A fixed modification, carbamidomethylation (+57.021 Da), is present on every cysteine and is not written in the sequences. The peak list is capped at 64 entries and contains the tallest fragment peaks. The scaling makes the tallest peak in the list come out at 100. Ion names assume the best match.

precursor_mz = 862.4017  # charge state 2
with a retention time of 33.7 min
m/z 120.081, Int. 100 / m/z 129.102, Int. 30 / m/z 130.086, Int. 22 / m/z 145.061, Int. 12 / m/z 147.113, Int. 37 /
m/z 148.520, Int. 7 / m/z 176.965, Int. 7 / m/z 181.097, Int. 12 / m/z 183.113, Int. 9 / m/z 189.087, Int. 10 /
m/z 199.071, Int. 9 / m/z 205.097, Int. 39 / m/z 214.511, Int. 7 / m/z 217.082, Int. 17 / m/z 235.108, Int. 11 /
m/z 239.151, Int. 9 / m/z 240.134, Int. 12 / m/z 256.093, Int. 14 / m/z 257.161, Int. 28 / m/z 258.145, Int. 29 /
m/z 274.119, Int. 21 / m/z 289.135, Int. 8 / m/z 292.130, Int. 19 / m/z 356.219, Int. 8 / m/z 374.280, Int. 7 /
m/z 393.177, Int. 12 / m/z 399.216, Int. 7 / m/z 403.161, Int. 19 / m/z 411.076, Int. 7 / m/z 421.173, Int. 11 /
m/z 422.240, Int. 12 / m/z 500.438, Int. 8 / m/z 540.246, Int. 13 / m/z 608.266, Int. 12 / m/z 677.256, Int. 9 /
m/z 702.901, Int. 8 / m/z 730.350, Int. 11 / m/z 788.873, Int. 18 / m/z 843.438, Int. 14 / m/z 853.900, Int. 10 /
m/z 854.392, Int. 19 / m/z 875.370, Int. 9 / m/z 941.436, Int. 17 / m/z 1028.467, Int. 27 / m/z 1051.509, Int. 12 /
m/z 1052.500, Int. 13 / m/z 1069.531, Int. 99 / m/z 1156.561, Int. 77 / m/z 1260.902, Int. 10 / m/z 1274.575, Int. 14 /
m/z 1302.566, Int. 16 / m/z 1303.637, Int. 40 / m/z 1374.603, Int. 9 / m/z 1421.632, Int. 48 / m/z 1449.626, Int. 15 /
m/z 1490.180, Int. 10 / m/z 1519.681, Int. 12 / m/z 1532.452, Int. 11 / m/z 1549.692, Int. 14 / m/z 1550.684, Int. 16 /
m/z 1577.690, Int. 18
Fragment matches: none
Best candidate: unassigned
Measured neutral mass: 1722.789 Da

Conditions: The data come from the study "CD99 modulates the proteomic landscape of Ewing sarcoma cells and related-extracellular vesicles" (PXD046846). The sample derives from Homo sapiens. Recorded for this sample: strain: TC-71; material: extracellular vesicles from cell culture medium; health: Ewing sarcoma; medium: IMDM with 10% vesicle-depleted fetal bovine serum; time: 24 h conditioning; extract: RIPA lysate, tryptic digest. Cleaved with trypsin. MS instrument: Q Exactive.